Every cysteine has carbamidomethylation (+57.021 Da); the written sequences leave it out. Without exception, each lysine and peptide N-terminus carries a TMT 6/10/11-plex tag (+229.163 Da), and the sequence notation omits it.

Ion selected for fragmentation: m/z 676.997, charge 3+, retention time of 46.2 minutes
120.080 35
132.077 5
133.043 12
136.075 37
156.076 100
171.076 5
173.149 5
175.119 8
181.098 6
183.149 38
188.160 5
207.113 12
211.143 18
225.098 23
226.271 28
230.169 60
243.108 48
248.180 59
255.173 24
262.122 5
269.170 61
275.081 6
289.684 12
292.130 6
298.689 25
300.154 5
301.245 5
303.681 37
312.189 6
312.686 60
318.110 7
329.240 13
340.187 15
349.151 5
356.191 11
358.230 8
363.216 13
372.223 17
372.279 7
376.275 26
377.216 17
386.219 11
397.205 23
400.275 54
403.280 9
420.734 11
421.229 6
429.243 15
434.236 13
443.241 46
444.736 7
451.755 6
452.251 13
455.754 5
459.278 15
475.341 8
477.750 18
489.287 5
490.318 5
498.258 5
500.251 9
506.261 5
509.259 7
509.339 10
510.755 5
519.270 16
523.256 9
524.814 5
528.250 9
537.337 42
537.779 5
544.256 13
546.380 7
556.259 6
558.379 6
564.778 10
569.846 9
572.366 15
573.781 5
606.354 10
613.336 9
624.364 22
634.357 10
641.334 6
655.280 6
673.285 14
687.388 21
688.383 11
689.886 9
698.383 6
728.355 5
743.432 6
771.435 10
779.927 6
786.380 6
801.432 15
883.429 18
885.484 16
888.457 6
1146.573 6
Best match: VAHSFNCTPIEGMLSH
Confidence: confident
Alternatives: none
Modified residues: only the fixed ones
Bonds covered: 13 of 15
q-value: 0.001
Taxon: Homo sapiens
Measured neutral mass: 2027.969 Da
Cleavage: one end was not made by the enzyme
Explained peaks: 156.076 y1; 243.108 y2; 356.191 y3; 544.256 y5; 786.380 y7; 883.429 y8; 329.240 b1; 400.275 b2; 537.337 b3; 269.170 b3++; 624.364 b4; 312.686 b4++; 771.435 b5; 386.219 b5++; 885.484 b6; 443.241 b6++; 523.256 b7++; 573.781 b8++; 225.098 y2-H2O; 655.280 y6-H2O; 606.354 b4-H2O; 303.681 b4-H2O++; 377.216 b5-H2O++; 434.236 b6-H2O++; 564.778 b8-H2O++; 301.245 a1; 372.279 a2; 509.339 a3; 183.149 int PI-CO; 211.143 int PI; 275.081 int NC; 300.154 int IEG; 312.189 int TPI; 318.110 int EGM; 340.187 int PIE; 349.151 int SFN; 397.205 int PIEG; 528.250 int PIEGM; 641.334 int PIEGML; 120.080 immonium F; 133.043 immonium C(cam); 230.169 cleaved tag

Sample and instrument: The origin of the sample is Homo sapiens. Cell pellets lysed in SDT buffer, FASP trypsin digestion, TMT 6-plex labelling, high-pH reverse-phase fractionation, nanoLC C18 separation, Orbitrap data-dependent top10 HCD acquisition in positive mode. Sample conditions: strain: SaOS-2; material: osteosarcoma cells; tmt mix: MST4 overexpression and empty vector control, three replicates each. Digestion enzyme: trypsin. Instrument: Orbitrap Fusion; fragmentation: HCD.